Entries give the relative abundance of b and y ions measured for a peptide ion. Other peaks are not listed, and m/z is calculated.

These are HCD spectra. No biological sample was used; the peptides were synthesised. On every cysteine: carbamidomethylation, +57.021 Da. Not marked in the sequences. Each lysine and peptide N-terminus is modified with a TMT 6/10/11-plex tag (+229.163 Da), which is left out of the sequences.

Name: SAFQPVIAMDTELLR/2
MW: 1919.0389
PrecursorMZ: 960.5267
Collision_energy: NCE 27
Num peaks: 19
175.1190 18 y_1
288.2030 5 y_2
317.2022 12 b_1
388.2393 25 b_2
401.2871 12 y_3
535.3077 32 b_3
631.3774 60 y_5
663.3663 100 b_4
746.4043 5 y_6
859.4875 10 b_6
877.4448 5 y_7
948.4819 18 y_8
972.5716 22 b_7
1043.6086 8 b_8
1061.5659 10 y_9
1257.6871 50 y_11
1289.6761 25 b_10
1385.7457 8 y_12
1532.8141 8 y_13

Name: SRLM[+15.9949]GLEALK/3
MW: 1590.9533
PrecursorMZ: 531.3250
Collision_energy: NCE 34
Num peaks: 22
237.1553 24 b_2++
245.1835 7 y_2++
280.7021 2 y_3++
293.6974 3 b_3++
317.2022 4 b_1
367.2151 4 b_4++
376.2757 100 y_1
395.7258 4 b_5++
452.2678 4 b_6++
473.3033 4 b_2
489.3598 68 y_2
516.7891 16 b_7++
552.3077 10 b_8++
560.3969 88 y_3
608.8497 5 b_9++
689.4395 52 y_4
733.4228 2 b_4
802.5236 9 y_5
859.5450 13 y_6
1032.5709 3 b_7
1103.6080 3 b_8
1216.6921 8 b_9

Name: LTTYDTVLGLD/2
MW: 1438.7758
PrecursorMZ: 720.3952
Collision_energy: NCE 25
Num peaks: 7
247.1288 43 y_2
304.1503 27 y_3
417.2344 40 y_4
924.4876 75 b_6
1023.5560 100 b_7
1136.6400 48 b_8
1193.6615 87 b_9

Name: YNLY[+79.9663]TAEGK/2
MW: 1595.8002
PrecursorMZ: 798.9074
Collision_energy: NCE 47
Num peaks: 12
376.2757 25 y_1
393.2336 77 b_1
433.2972 67 y_2
507.2765 100 b_2
562.3398 20 y_3
620.3605 33 b_3
633.3769 17 y_4
734.4246 16 y_5
863.3902 10 b_4
964.4379 3 b_5
977.4542 2 y_6
1035.4750 1 b_6

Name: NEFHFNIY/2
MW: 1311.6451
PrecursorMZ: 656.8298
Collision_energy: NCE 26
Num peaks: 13
295.1652 3 y_2
379.1952 19 b_4++
409.2082 1 y_3
452.7294 14 b_5++
473.2557 5 b_2
509.7508 100 b_6++
556.2766 1 y_4
566.2928 44 b_7++
620.3242 12 b_3
693.3355 2 y_5
757.3831 19 b_4
904.4515 9 b_5
1018.4944 2 b_6

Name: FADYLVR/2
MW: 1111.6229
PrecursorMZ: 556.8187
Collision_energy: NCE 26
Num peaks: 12
175.1190 45 y_1
274.1874 3 y_2
377.2386 8 b_1
387.2714 1 y_3
448.2757 3 b_2
550.3348 94 y_4
563.3027 100 b_3
665.3617 3 y_5
726.3660 21 b_4
736.3988 9 y_6
839.4501 40 b_5
938.5185 31 b_6